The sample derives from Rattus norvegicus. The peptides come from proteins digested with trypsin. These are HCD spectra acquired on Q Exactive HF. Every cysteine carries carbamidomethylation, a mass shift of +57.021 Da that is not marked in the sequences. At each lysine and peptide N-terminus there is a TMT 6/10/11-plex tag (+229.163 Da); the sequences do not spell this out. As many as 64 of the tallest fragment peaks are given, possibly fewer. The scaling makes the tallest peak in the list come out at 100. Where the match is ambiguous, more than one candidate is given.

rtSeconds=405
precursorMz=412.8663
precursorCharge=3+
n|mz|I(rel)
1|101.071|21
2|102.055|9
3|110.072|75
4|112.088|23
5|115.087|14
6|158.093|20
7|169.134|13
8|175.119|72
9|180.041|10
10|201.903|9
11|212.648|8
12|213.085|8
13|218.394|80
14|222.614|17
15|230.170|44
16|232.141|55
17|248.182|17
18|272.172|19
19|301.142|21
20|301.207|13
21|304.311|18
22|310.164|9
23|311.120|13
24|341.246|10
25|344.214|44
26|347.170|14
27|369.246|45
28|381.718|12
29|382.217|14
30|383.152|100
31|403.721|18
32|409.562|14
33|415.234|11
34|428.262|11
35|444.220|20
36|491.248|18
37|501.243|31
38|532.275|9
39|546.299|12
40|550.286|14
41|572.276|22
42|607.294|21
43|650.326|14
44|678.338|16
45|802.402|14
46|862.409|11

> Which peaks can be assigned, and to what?
175.12 is y1, 232.14 is y2, 347.17 is y3, 444.22 is y4, 222.61 is y4++, 501.24 is y5, 572.28 is y6, 344.21 is b1, 491.25 is b2, 158.09 is y1-NH3, 550.29 is a3, 112.09 is imm R-NH3, 230.17 is tag ion

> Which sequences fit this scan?
NM[Oxidation]SSAGPDGR
Confidence: confident, 99%

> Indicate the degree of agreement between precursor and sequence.
Error in ppm: +0.3 (calculated m/z 412.8662).

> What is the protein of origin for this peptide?
Plakophilin-2 (Pkp2, F1M7L9), residues 497 to 506.